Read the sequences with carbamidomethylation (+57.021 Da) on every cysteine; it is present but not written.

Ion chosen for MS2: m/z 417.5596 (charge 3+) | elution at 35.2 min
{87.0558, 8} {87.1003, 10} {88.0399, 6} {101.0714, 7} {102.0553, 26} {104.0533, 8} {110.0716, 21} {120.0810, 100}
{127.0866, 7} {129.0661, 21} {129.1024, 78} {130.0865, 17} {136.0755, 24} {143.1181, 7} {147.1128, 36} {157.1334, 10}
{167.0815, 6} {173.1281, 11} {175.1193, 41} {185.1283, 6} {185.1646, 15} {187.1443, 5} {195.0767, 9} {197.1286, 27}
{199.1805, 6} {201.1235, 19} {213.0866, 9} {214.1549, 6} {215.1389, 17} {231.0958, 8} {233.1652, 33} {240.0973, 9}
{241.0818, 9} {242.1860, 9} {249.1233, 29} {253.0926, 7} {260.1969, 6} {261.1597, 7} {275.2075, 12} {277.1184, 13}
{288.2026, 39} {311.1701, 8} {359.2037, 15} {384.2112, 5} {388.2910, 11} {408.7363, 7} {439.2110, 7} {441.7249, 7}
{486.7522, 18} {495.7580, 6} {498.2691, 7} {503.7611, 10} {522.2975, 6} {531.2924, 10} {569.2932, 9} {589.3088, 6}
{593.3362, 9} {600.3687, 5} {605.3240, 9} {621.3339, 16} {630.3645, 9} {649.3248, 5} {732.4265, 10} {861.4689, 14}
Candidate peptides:
* LFEENTELKK (prob. 99%)
Modified residues: none
Elemental formula: C56H91N13O19
Monoisotopic mass: 1249.6554 Da
Precursor mass error: +1.2 ppm
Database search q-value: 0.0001
Source protein: Ankyrin repeat protein 1 (GL50803_0027925, A8B440)
Protein's organism: Giardia intestinalis
Neutral mass: 1249.657 Da
Order taken from the database: N5-E7
Annotation:
* 120.0810 = F immonium
* 129.1024 = y1-H2O
* 147.1128 = y1
* 233.1652 = a2
* 102.0553 = E immonium
* 486.7522 = y8-H2O^2+
* 130.0865 = y1-NH3
* 861.4689 = y7
* 275.2075 = y2
* 388.2910 = y3
* 732.4265 = y6
* 569.2932 = y9^2+
* 87.0558 = N immonium
* 261.1597 = b2
* 495.7580 = y8^2+
* 600.3687 = y5-H2O

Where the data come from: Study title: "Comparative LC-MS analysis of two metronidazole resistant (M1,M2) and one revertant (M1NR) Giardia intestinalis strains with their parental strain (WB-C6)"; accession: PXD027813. The material is from Giardia lamblia ATCC 50803. Conditions of this sample: material: trophozoite cells; medium: TYI-S-33; strain: WB-C6; genotype: parental, metronidazole sensitive. The protein sample was treated with trypsin for digestion. Tandem mass spectra were obtained on Q Exactive Plus by means of HCD fragmentation.